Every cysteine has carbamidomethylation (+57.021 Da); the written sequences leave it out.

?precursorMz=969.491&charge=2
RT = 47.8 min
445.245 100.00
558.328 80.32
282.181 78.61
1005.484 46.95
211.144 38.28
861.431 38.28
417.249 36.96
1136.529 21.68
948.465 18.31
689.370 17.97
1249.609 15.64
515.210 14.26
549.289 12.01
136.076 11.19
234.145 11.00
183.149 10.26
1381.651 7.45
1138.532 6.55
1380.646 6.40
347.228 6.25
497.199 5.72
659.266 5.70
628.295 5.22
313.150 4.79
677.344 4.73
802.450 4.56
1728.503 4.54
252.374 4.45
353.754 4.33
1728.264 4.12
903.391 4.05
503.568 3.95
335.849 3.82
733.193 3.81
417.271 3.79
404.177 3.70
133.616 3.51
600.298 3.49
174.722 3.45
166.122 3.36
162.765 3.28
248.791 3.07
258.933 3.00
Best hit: [+26.0157]-LAAYLMLMGSPSQSDISK
Conf.: 90%
Modified residues: an acetaldehyde adduct on the N-terminus
Calculated mass: 1936.9638 Da
Backbone bonds with an ion: 13 of 17
Interpreted peaks:
136.076 → immonium Y
183.149 → a(2)
211.144 → b(2)
234.145 → y(2)
282.181 → b(3)
313.150 → internal PSQ
347.228 → y(3)
417.249 → a(4)
445.245 → b(4)
515.210 → internal PSQSD
549.289 → y(5)
558.328 → b(5)
628.295 → internal PSQSDI
677.344 → y(6)
689.370 → b(6)
802.450 → b(7)
861.431 → y(8)
948.465 → y(9)
1005.484 → y(10)
1136.529 → y(11)
1249.609 → y(12)
1380.646 → y(13)
1381.651 → y(13) isotope

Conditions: Enzyme used for proteolysis: trypsin. Source instrument: Q Exactive.